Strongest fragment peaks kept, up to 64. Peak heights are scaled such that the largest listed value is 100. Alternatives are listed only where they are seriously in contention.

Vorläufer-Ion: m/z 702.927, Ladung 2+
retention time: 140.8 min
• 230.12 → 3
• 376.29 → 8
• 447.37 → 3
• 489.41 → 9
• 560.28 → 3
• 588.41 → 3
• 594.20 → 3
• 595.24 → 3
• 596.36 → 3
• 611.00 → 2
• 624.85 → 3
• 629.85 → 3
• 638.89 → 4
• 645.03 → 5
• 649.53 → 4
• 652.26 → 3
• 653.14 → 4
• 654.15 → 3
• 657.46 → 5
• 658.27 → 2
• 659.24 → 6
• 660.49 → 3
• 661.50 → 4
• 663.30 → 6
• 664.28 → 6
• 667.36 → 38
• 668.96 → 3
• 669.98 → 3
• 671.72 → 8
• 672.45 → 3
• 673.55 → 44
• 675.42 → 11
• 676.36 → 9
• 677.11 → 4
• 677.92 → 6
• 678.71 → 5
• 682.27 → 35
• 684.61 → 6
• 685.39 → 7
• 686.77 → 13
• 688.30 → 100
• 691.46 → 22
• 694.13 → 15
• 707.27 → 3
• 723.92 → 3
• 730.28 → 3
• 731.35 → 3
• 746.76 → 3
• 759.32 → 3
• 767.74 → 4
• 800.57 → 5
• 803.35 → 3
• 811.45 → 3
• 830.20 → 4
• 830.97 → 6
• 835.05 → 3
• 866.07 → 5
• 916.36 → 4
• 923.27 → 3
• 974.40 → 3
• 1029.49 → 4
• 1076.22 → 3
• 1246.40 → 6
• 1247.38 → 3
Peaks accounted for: 376.29 y(1), 489.41 y(2), 588.41 y(3), 675.42 y(4), 730.28 b(5), 916.36 b(7), 1029.49 b(8), 657.46 y(4)-H2O, 694.13 p-H2O^2, 658.27 y(4)-H2O+i
Peptide call: [TMT6plex]-GSIDQSVLK[TMT6plex]
Confidence in the match: more likely than not, 70%
Also possible: another sequence or form (less likely, 30%)

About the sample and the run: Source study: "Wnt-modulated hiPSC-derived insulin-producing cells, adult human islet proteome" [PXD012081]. Organism of origin: Homo sapiens. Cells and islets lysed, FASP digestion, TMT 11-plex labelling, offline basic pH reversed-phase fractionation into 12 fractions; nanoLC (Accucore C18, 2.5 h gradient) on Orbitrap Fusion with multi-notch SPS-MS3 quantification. Experimental condition: run type: fraction series; material: hiPSC-derived pancreatic endocrine cells and adult pancreatic islets (mixed in TMT pool); extract: basic pH reversed-phase peptide fraction. enzyme=trypsin. Data were collected with CID fragmentation on Orbitrap Fusion. Low-resolution MS/MS; allow 0.5 m/z on fragment masses.